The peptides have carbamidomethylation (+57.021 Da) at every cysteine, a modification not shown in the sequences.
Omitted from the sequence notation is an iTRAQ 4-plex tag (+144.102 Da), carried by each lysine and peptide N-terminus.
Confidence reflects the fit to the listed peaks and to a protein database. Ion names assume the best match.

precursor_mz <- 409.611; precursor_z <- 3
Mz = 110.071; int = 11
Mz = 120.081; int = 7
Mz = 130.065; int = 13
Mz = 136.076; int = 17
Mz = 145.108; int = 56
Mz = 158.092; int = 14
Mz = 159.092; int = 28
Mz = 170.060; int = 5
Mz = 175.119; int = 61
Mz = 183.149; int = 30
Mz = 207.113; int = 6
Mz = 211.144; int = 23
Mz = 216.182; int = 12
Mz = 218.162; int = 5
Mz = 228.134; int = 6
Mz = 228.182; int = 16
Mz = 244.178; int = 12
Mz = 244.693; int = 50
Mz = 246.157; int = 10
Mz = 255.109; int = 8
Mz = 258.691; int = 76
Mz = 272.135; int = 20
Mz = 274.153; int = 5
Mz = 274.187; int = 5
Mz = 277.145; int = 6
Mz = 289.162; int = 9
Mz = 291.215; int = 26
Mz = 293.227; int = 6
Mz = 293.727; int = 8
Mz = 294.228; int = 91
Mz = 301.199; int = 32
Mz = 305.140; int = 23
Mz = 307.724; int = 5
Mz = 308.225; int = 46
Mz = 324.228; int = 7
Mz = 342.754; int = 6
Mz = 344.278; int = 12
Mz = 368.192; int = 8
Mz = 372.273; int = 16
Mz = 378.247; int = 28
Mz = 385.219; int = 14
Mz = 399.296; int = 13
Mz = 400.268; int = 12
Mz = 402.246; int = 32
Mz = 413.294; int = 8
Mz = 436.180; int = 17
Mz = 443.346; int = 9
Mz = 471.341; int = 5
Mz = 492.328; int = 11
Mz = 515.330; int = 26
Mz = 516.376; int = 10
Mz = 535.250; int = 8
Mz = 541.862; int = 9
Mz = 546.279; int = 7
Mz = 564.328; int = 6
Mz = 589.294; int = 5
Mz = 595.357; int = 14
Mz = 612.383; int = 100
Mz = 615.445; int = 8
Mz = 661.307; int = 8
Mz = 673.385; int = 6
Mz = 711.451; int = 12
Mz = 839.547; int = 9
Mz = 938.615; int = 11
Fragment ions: y1 (175.119); y2 (289.162); y3 (402.246); y4 (515.330); y5 (612.383); y6 (711.451); y7++ (492.328); b1 (244.178); b2 (516.376); b2++ (258.691); b3 (615.445); b3++ (308.225); b5++ (413.294); y1-NH3 (158.092); y2-NH3 (272.135); y3-NH3 (385.219); y5-NH3 (595.357); a1 (216.182); int(PI-CO) (183.149); int(PI) (211.144); int(LN) (228.134); int(PIL) (324.228); int(KV-CO) (344.278); int(KV) (372.273); tag ion (145.108)
Plausible peptides:
  VKVPILNR (very strong)
Modified residues: only the fixed ones; Formula: C51[13C]6H103N15[15N]2O12; Calculated monoisotopic mass: 1225.8114 Da; Matched intensity: 54%; Cleavages seen: 7 of 7; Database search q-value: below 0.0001; From protein: Protein SPMIP9 (Spmip9, Q9DAG4); Order not shown by the fragments: none

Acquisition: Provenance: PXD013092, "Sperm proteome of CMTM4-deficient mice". Organism: Mus musculus. Recorded for this sample: material: sperm; itraq mix: Cmtm4 knockout and wild type. Proteolysis: trypsin. Acquisition was done on Q Exactive.